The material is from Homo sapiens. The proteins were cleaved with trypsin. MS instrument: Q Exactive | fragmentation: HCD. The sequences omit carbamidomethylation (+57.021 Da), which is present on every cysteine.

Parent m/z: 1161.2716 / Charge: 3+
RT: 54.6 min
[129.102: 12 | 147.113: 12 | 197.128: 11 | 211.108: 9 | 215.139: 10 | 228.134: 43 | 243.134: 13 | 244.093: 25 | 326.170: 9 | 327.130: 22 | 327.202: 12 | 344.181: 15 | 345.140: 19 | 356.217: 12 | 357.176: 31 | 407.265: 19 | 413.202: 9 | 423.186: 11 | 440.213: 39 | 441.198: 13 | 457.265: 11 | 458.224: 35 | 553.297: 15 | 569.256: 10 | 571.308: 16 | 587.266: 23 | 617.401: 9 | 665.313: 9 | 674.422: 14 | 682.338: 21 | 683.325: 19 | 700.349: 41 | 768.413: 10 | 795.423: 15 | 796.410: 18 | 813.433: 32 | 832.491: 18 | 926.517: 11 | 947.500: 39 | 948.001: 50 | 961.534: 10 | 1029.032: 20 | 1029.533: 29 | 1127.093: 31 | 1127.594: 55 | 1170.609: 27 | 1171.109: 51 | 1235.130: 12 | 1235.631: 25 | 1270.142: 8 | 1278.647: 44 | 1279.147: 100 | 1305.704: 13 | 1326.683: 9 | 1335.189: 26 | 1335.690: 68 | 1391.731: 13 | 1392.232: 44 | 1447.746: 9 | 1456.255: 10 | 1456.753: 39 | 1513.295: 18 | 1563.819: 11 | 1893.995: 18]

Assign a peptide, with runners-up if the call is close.
INETLELLSESPVYPTKFDSEKEGTGPIFIK
Posterior probability: 0.99

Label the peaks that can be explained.
y1 147.113, y3 407.265, y5 617.401, y6 674.422, y8 832.491, y9 961.534, y12 1305.704, y17 1893.995, y17^2 947.500, y18^2 1029.032, y20^2 1127.093, y21^2 1170.609, y22^2 1235.130, y23^2 1278.647, y24^2 1335.189, y25^2 1391.731, y26^2 1456.255, b2 228.134, b3 357.176, b4 458.224, b5 571.308, b6 700.349, b7 813.433, b8 926.517, b12 1326.683, y1-H2O 129.102, y23-NH3^2 1270.142, y26-NH3^2 1447.746, b2-NH3 211.108, b4-H2O 440.213, b4-NH3 441.198, b5-H2O 553.297, b6-H2O 682.338, b6-NH3 683.325, b7-H2O 795.423, b7-NH3 796.410, PV internal 197.128, TL internal 215.139, LE internal 243.134, NE internal 244.093, ETL-H2O internal 326.170, NET-H2O internal 327.130, PTK internal 327.202, ETL internal 344.181, NET internal 345.140, LEL internal 356.217, ESPV internal 413.202, TLEL internal 457.265, y17^2 M+1 948.001, y18^2 M+1 1029.533, y20^2 M+1 1127.594, y21^2 M+1 1171.109, y22^2 M+1 1235.631, y23^2 M+1 1279.147, y24^2 M+1 1335.690

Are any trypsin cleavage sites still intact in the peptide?
Yes: after K17 and K22 (2 in all).

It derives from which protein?
Titin (TTN, Q8WZ42), residues 3477 to 3507.

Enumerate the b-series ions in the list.
b2, b3, b4, b5, b6, b7, b8 and b12.